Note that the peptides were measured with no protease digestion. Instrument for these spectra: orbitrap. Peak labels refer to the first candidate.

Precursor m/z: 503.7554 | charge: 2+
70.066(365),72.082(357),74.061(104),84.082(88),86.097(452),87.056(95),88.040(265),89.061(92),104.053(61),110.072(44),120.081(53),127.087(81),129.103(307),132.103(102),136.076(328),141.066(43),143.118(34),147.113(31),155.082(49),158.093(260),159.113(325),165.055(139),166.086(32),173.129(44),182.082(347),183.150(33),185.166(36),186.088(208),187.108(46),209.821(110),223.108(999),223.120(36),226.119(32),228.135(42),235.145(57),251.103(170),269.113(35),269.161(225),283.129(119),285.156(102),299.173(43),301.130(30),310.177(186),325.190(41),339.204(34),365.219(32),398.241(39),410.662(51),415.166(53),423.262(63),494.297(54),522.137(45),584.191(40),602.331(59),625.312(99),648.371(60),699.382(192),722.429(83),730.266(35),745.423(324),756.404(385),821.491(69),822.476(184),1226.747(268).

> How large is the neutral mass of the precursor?
Multiplying (m/z − 1.00728) by 2 gives a neutral mass of 1005.496 Da.

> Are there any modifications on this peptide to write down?
None.

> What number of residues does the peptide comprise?
Length: 9 residues.

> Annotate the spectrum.
223.11: a2 | 86.10: imm(L/I) | 756.40: y7 | 70.07: imm(P) | 72.08: imm(V) | 136.08: imm(Y) | 269.16: y2 | 699.38: y6 | 251.10: b2 | 132.10: y1 | 127.09: internal-GP-CO | 602.33: y5 | 155.08: internal-GP | 110.07: imm(H) | 325.19: internal-GPVA | 301.13: internal-YH

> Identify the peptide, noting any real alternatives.
SYGPVAYHL
Est. probability: 0.90
Close rivals: SYLQM[+15.9949]VHI (prob. 0.10)
The evidence is split between these peptides.

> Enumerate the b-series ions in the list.
b2.

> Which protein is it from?
Solute carrier family 52, riboflavin transporter, member 3 (SLC52A3, Q9NQ40), residues 328 to 336.

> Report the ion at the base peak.
Ion a2 is the peak at m/z 223.108: the first 2 residues (SY), charge 1+, minus CO.

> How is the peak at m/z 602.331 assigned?
m/z 602.331, ion y5, the last 5 residues (VAYHL), charge 1+.